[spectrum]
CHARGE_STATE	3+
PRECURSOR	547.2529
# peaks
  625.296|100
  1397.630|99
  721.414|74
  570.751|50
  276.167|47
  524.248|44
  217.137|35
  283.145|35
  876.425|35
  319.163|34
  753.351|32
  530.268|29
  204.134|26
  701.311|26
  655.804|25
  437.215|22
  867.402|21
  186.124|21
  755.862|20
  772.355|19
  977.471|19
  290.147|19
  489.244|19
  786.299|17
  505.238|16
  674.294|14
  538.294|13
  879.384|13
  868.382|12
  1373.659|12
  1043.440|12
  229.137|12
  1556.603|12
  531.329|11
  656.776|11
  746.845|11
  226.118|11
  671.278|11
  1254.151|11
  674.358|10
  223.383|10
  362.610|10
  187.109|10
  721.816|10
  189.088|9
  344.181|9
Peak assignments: {"y2": 276.167, "a2": 283.145, "y9(2+)": 489.244, "y4": 505.238, "b11(2+)": 625.296, "b12-NH3(2+)": 674.294, "y13(2+)": 746.845, "y8": 876.425, "y9": 977.471}
Assignment: FYNTHTGSNINDTR - 0.90
PTMs: none; Molecular formula: C69H102N22O25; Calculated mass: 1638.7386 Da; Precursor error: -1.1 ppm; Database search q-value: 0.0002; Protein match: E3 ubiquitin-protein ligase linker protein MMS1 (MMS1, Q06211); Protein positions: 546-559

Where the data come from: The sample originates from Saccharomyces cerevisiae. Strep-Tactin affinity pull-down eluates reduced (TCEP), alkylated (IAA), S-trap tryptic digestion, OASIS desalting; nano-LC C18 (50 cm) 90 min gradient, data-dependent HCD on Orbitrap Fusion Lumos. Recorded for this sample: material: affinity pull-down eluate. Peptides were produced with trypsin as the protease. The instrument was Orbitrap Fusion Lumos. Processing: isotope clusters collapsed and converted to charge 1; other peaks left as measured.